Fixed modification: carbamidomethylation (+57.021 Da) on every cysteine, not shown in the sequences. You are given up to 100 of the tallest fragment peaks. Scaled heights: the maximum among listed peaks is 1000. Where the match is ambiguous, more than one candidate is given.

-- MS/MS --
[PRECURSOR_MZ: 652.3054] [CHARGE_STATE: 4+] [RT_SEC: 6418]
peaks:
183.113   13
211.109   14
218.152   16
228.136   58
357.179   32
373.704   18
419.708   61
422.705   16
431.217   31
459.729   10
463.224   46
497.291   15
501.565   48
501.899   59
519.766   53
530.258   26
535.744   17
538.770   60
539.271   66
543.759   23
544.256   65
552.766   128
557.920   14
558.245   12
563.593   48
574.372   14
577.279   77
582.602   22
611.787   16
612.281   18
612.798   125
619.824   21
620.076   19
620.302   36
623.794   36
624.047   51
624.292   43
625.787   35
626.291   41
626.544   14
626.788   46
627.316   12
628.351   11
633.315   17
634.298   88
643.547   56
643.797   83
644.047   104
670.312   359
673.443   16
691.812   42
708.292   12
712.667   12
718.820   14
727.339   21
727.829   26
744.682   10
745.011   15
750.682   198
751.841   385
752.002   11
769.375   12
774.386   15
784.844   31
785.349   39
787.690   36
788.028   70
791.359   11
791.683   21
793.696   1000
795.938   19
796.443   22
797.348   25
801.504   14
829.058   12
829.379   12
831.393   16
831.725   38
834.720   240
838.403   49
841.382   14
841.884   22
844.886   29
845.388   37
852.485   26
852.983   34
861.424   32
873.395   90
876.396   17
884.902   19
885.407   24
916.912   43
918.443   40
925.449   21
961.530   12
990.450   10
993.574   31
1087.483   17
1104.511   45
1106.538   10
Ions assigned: y2 +AK 218.152 | y6 670.312 | y8 +PA 838.403 | y8++ 419.708 | y9 +S 925.449 | y9++ 463.224 | y10++ +L 519.766 | y11++ +D 577.279 | y12++ +A 612.798 | y14++ +YD 751.841 | y14+++ 501.565 | y15++ +W 844.886 | y15+++ 563.593 | y16++ +G 873.395 | y16+++ 582.602 | y17++ +S 916.912 | y18++ +F 990.450 | y19+++ +R 712.667 | y20+++ +N 750.682 | y21+++ +E 793.696 | y22+++ +L 831.393 | y22++++ 623.794 | b2 +NL 228.136 | b3 +E 357.179 | b5 +NR 627.316 | b6 +F 774.386 | b7 +S 861.424 | b7++ 431.217 | b8 +G 918.443 | b8++ 459.729 | b9++ +W 552.766 | b10++ +Y 634.298 | b11++ +D 691.812 | b12++ +A 727.339 | b13++ +D 784.844 | b14++ +L 841.382 | b15++ +S 884.902 | b2-NH3 211.109 | b7-NH3++ 422.705 | b9-H2O++ 543.759 | b9-NH3++ 544.256 | b10-NH3++ 625.787 | b12-NH3++ 718.820 | b15-NH3++ 876.396 | y14+++ isotope 501.899 | y22++++ isotope 624.047 | y22++++ 2nd isotope 624.292 | b10-NH3++ isotope 626.291 | b10-NH3++ 2nd isotope 626.788 | b13++ isotope 785.349 | y22+++ isotope 831.725 | b14++ isotope 841.884 | y15++ isotope 845.388 | b15++ isotope 885.407
Best match: NLENRFSGWYDADLSPAGHEEAK
Match confidence: very high
PTMs: none
Molecular formula: C114H164N32O39
Error: +3.5 ppm
Explained intensity: 73%
Bonds covered: 17 of 22
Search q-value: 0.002
Protein: Phosphoglycerate mutase 1 (Pgam1, Q9DBJ1)
Protein positions: 17-39
Taxon: Mus musculus
Measured neutral mass: 2605.192 Da

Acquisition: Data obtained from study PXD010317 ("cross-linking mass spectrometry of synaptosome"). organism=Mus musculus. Conditions of this sample: run type: fraction series; strain: C57BL/6; material: cerebellum; extract: synaptosome fraction; treatment: DSSO cross-linking; fraction: SCX fraction 19. Proteolytic enzyme: trypsin. The fragmentation method was CID, and the measurements were made on LTQ Orbitrap Elite.